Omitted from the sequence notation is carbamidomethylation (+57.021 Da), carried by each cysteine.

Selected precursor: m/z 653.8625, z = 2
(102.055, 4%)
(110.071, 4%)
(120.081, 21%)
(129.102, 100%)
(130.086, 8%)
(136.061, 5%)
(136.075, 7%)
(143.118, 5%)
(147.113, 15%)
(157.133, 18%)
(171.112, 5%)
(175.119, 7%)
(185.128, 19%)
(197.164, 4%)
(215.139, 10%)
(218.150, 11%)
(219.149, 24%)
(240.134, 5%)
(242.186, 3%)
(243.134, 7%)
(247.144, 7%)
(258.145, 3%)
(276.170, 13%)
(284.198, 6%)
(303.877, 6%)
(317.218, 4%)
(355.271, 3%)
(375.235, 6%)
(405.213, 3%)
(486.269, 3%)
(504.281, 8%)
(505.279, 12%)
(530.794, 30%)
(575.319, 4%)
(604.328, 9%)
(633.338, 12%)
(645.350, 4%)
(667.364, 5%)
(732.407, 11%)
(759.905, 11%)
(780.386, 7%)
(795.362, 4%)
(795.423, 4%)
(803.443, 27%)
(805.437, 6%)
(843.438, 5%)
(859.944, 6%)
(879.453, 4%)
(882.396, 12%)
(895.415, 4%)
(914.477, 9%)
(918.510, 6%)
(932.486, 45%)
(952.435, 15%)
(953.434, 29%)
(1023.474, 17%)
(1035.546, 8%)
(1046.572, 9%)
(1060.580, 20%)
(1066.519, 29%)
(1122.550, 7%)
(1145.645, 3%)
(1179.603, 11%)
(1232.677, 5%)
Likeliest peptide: VFKEAVQGMVAK
Estimated confidence: near certain
Other possibilities: none
Mods: none
Chemical formula: C59H99N15O16S
Calculated mass: 1305.7115 Da
Explained intensity: 54%
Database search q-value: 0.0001
Source protein: Voltage-dependent calcium channel subunit alpha-2/delta-2 (CACNA2D2, Q9NY47)
Position in protein: 355-366
Protein's organism: Homo sapiens
Measured neutral mass: 1305.710 Da
Fragment matches:
102.06 imm E
120.08 imm F
129.10 y1-H2O
130.09 y1-NH3
147.11 y1
218.15 y2
219.15 a2
247.14 b2
317.22 y3
375.24 b3
405.21 FKE internal
486.27 b4-H2O
504.28 b4
505.28 y5
530.79 y10^2
575.32 b5
604.33 y11^2
633.34 y6
645.35 precursor-NH3^2
732.41 y7
803.44 y8
914.48 y9-H2O
932.49 y9
1060.58 y10
Looks chimeric with: LEEAGGATSVQIEMNKKR, charge 3, m/z 654.34; its peaks: y1 175.12, b2 243.13, y6 805.44, y8 1046.57, y9 1145.65, y10 1232.68

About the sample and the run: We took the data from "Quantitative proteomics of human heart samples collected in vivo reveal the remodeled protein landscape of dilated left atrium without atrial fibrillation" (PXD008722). Sampled organism(s): Homo sapiens. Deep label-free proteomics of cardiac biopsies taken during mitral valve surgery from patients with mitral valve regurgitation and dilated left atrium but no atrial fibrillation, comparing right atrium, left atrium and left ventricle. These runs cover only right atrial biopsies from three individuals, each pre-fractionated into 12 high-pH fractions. Recorded for this sample: material: right atrium biopsy; clinical group: mitral valve regurgitation; fraction: 5. The peptides result from digestion with trypsin. Precursors were fragmented using HCD; instrument: Q Exactive.